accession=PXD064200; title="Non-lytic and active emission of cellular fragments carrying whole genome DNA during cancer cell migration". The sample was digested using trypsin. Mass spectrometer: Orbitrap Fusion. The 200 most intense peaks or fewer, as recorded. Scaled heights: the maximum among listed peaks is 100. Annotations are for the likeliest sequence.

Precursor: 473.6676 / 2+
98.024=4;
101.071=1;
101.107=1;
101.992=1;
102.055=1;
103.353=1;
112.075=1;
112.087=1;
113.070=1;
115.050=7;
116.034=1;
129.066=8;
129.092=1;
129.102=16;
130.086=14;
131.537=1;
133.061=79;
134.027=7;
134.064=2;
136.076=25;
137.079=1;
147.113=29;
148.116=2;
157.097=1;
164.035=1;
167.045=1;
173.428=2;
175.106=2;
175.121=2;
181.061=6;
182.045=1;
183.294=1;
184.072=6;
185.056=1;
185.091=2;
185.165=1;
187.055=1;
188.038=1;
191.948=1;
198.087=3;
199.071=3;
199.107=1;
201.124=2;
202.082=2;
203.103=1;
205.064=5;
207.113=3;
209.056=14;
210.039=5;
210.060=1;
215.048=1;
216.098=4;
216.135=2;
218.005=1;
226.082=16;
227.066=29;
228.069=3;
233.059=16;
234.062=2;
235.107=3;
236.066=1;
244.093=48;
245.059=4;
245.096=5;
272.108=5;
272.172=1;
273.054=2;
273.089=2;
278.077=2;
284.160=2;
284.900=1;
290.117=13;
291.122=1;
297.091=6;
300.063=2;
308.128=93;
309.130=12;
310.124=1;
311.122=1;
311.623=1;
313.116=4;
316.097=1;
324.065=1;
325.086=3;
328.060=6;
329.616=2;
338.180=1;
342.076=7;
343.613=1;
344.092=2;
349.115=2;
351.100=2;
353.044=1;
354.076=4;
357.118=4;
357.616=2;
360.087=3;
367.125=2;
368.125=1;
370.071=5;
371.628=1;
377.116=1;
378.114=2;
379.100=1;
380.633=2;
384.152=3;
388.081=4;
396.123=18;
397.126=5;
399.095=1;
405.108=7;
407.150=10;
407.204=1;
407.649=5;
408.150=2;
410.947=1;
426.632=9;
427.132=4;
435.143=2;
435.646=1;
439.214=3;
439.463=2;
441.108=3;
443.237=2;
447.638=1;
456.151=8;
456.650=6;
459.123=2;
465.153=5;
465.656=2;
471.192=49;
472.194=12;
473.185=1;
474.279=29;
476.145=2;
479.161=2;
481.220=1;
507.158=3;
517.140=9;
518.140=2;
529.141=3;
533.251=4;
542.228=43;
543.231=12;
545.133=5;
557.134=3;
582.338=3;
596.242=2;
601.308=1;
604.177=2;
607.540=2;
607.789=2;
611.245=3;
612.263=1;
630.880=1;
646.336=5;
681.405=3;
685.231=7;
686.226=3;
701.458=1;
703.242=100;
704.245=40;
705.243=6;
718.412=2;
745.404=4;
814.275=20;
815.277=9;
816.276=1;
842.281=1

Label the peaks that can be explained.
147.113 = y1 | 308.128 = y2 | 471.192 = y3 | 542.228 = y4 | 703.242 = y5 | 244.093 = b2 | 405.108 = b3 | 476.145 = b4 | 129.102 = y1-H2O | 130.086 = y1-NH3 | 290.117 = y2-H2O | 343.613 = y5-NH3++ | 814.275 = y6-NH3 | 226.082 = b2-H2O | 227.066 = b2-NH3 | 388.081 = b3-NH3 | 459.123 = b4-NH3 | 216.098 = a2 | 377.116 = a3 | 465.153 = p-NH3++ | 205.064 = int C[+58.0055]A-CO | 207.113 = int AY-CO | 233.059 = int C[+58.0055]A | 235.107 = int AY | 297.091 = int YC[+58.0055]-CO | 325.086 = int YC[+58.0055] | 396.123 = int C[+58.0055]AY | 557.134 = int C[+58.0055]AYC[+58.0055] | 101.071 = imm(Q) | 101.107 = imm(K) | 136.076 = imm(Y) | 137.079 = imm(Y) iso1 | 148.116 = y1 iso1 | 228.069 = b2-NH3 iso1 | 234.062 = int C[+58.0055]A iso1 | 245.096 = b2 iso1 | 291.122 = y2-H2O iso1 | 309.130 = y2 iso1 | 397.126 = int C[+58.0055]AY iso1 | 465.656 = p-NH3++ iso1 | 472.194 = y3 iso1 | 543.231 = y4 iso1 | 704.245 = y5 iso1 | 705.243 = y5 iso2 | 815.277 = y6-NH3 iso1 | 816.276 = y6-NH3 iso2

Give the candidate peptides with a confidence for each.
1. DQC[+58.0055]AYC[+58.0055]K, probability 95%

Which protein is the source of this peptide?
Gag-Pol polyprotein (gag-pro-pol, G4V4Z1), residues 500 to 506; number of other genes with the same peptide: 13.

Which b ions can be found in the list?
b2, b3 and b4.

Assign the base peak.
m/z 703.242 is assigned as y5, that is, the last 5 residues (CAYCK), charge 1+.